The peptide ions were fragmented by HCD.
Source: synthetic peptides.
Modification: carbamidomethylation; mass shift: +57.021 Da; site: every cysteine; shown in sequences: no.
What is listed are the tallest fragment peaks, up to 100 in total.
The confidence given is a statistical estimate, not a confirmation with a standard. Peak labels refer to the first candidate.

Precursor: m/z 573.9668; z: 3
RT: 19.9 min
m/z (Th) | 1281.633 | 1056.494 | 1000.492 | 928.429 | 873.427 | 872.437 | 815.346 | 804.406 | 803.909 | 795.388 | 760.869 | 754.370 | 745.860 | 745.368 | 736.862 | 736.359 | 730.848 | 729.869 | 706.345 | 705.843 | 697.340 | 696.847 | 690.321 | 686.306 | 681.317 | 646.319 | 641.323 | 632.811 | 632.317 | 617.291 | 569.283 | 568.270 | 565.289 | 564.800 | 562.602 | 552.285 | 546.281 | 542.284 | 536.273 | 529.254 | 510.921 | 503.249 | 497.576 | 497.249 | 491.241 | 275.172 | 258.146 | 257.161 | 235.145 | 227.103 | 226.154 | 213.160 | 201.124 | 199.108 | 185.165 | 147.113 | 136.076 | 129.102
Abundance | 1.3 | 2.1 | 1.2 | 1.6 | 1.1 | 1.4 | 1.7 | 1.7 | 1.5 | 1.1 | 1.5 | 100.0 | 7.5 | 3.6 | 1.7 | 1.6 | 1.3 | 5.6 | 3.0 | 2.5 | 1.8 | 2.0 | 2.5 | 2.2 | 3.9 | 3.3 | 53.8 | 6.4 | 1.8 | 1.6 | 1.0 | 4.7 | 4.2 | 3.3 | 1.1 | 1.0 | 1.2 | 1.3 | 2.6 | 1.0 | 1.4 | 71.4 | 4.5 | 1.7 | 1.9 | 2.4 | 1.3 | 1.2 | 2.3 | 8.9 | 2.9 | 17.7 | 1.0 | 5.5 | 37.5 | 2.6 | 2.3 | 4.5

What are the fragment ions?
147.113,y1 +K
275.172,y2 +Q
686.306,y5 +CNH
815.346,y6 +E
928.429,y7 +L
1056.494,y8 +Q
1281.633,y10 +PK
641.323,y10++
705.843,y11++ +E
754.370,y12++ +P
503.249,y12+++
803.909,y13++ +V
536.273,y13+++
213.160,b2 +IV
129.102,y1-H2O
257.161,y2-H2O
258.146,y2-NH3
632.317,y10-H2O++
632.811,y10-NH3++
745.368,y12-H2O++
745.860,y12-NH3++
795.388,y13-NH3++
646.319,b11-NH3++
185.165,a2
199.108,int PE-CO
226.154,int PK
227.103,int PE
706.345,y11++ isotope
804.406,y13++ isotope

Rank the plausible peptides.
IVPEPKQLECNHQK, confident